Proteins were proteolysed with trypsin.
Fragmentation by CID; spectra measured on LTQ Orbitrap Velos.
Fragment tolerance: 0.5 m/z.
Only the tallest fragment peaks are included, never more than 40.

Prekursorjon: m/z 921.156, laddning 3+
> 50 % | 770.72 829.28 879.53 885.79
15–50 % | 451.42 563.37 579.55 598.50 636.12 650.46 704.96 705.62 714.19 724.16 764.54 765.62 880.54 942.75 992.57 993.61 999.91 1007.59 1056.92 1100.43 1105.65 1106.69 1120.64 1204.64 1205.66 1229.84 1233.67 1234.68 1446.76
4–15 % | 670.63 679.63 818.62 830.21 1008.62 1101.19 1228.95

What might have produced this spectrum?
(itraq8)-DLSVVHSDLSSIVILDNSPGAYR
Assignment confidence: 0.99
Other contenders: none in contention

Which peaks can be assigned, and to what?
563.37 y5+, 579.55 b8++, 636.12 b9++, 650.46 y6+, 679.63 b10++, 764.54 y7+, 770.72 b12-H2O++, 818.62 b5+, 829.28 b13++, 879.53 y8+, 880.54 y8+ 13C, 885.79 b14++, 992.57 y9+, 993.61 y9+ 13C, 999.91 b16++, 1056.92 b17++, 1100.43 b18++, 1105.65 y10+, 1106.69 y10+ 13C, 1204.64 y11+, 1205.66 y11+ 13C

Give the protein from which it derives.
CTD nuclear envelope phosphatase 1 (Ctdnep1, Q3B7T6, Rattus norvegicus), residues 171 to 193.

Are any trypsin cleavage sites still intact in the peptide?
Count: 0.

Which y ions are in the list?
y5, y6, y7, y8, y9, y10 and y11.